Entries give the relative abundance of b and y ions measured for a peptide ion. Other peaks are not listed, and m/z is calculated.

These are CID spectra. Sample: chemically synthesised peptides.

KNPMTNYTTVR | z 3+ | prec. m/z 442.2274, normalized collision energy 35
> (175.119,5) [y1]
> (188.121,2) [y3 2+]
> (236.123,1) [b4 2+]
> (238.645,9) [y4 2+]
> (243.145,5) [b2]
> (274.187,7) [y2]
> (286.647,4) [b5 2+]
> (320.177,19) [y5 2+]
> (340.198,2) [b3]
> (343.668,8) [b6 2+]
> (375.235,45) [y3]
> (377.198,8) [y6 2+]
> (425.200,93) [b7 2+]
> (427.722,10) [y7 2+]
> (471.238,10) [b4]
> (476.283,100) [y4]
> (493.242,1) [y8 2+]
> (526.247,4) [b9 2+]
> (541.769,6) [y9 2+]
> (572.286,10) [b5]
> (575.782,2) [b10 2+]
> (598.790,4) [y10 2+]
> (639.346,13) [y5]
> (686.329,19) [b6]
> (753.389,2) [y6]
> (849.392,5) [b7]
> (854.437,1) [y7]
> (950.440,1) [b8]
> (985.477,1) [y8]
> (1051.488,1) [b9]

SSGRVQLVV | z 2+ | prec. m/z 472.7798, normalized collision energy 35
> (175.071,1) [b2]
> (217.155,4) [y2]
> (232.093,1) [b3]
> (244.135,1) [b5 2+]
> (308.164,1) [b6 2+]
> (330.239,1) [y3]
> (357.237,1) [y6 2+]
> (364.706,6) [b7 2+]
> (385.748,1) [y7 2+]
> (388.194,1) [b4]
> (414.240,100) [b8 2+]
> (429.264,1) [y8 2+]
> (458.297,1) [y4]
> (487.262,2) [b5]
> (557.366,1) [y5]
> (615.321,6) [b6]
> (713.467,1) [y6]
> (728.405,15) [b7]
> (770.488,1) [y7]
> (827.473,8) [b8]
> (857.520,1) [y8]

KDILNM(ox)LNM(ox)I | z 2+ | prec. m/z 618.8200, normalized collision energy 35
> (244.129,4) [b2]
> (279.137,10) [y2]
> (357.213,9) [b3]
> (366.191,1) [b6 2+]
> (393.180,13) [y3]
> (470.297,25) [b4]
> (479.755,2) [b8 2+]
> (506.264,7) [y4]
> (553.273,100) [b9 2+]
> (584.340,6) [b5]
> (653.300,11) [y5]
> (731.376,9) [b6]
> (767.343,24) [y6]
> (844.460,19) [b7]
> (880.427,9) [y7]
> (958.503,18) [b8]
> (993.511,2) [y8]
> (1105.538,2) [b9]
> (1108.538,1) [y9]

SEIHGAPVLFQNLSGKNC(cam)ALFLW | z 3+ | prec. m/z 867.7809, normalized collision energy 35
> (298.145,1) [b6 2+]
> (318.181,40) [y2]
> (330.166,2) [b3]
> (396.206,1) [b8 2+]
> (452.748,5) [b9 2+]
> (465.250,31) [y3]
> (467.225,4) [b4]
> (524.246,4) [b5]
> (526.273,11) [y8 2+]
> (526.282,11) [b10 2+]
> (578.334,13) [y4]
> (590.311,11) [b11 2+]
> (595.283,8) [b6]
> (598.300,5) [y10 2+]
> (647.333,15) [b12 2+]
> (649.371,8) [y5]
> (654.842,5) [y11 2+]
> (692.336,4) [b7]
> (703.875,61) [b13 2+]
> (711.864,5) [y12 2+]
> (747.391,45) [b14 2+]
> (775.893,16) [y13 2+]
> (775.902,16) [b15 2+]
> (791.405,15) [b8]
> (809.401,13) [y6]
> (839.949,36) [b16 2+]
> (849.427,33) [y14 2+]
> (896.971,5) [b17 2+]
> (904.489,17) [b9]
> (905.969,7) [y15 2+]
> (923.444,5) [y7]
> (955.503,2) [y16 2+]
> (976.986,9) [b18 2+]
> (1004.030,9) [y17 2+]
> (1012.505,100) [b19 2+]
> (1039.548,2) [y18 2+]
> (1051.539,14) [y8]
> (1051.557,14) [b10]
> (1068.059,2) [y19 2+]
> (1108.561,13) [y9]
> (1136.588,2) [y20 2+]
> (1179.616,8) [b11]
> (1195.593,16) [y10]
> (1257.652,1) [y22 2+]
> (1293.659,3) [b12]
> (1308.677,3) [y11]
> (1406.743,4) [b13]
> (1422.720,2) [y12]
> (1493.775,5) [b14]
> (1550.778,1) [y13]
> (1550.796,1) [b15]
> (1678.891,1) [b16]
> (1810.931,1) [y15]